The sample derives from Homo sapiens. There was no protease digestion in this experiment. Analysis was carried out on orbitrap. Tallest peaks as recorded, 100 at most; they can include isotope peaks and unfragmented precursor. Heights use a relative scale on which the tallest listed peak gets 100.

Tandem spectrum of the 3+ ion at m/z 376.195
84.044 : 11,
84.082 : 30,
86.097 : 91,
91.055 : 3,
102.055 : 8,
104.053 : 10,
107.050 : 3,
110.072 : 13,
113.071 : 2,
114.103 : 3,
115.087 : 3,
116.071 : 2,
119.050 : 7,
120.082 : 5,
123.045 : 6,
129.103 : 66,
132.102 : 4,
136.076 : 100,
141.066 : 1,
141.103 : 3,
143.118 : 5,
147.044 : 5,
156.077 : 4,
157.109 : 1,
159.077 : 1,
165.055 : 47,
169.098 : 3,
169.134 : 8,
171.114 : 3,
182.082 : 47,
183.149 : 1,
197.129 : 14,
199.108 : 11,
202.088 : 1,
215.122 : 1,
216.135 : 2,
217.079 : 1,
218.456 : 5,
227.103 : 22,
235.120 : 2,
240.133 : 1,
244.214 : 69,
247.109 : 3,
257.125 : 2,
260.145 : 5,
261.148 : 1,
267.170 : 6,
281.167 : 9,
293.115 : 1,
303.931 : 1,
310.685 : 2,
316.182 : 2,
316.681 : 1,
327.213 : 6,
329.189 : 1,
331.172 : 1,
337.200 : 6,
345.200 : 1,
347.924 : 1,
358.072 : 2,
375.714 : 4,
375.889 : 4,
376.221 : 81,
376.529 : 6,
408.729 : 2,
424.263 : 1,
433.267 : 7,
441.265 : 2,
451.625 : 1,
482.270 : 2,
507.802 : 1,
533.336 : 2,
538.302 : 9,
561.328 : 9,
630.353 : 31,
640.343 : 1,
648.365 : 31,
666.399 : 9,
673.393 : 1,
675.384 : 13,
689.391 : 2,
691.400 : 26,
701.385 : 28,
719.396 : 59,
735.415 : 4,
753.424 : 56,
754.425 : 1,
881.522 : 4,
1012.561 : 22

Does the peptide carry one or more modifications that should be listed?
The answer is no.

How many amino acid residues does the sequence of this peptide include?
The peptide has 10 residues.

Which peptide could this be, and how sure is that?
{"AVRPHSAPEY": "very strong, 99%"}

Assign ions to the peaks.
136.076: Imm-Y | 719.396: b7 | 182.082: y1 | 648.365: b6 | 630.353: b6-H2O | 701.385: b7-H2O | 691.400: a7 | 110.072: Imm-H | 84.044: Imm-E-H2O | 561.328: b5 | 281.167: b5²⁺ | 102.055: Imm-E | 327.213: b3 | 143.118: a2 | 171.114: b2 | 408.729: b8²⁺ | 533.336: a5 | 293.115: y2-H2O

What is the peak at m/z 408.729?
The peak at m/z 408.729 is assigned to b8²⁺, which represents the first 8 residues (AVRPHSAP), charge 2+.

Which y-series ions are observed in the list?
y1.

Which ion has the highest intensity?
The peak at m/z 136.076 is Imm-Y: the immonium ion of tyrosine.

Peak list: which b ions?
b2, b3, b5, b6, b7 and b8.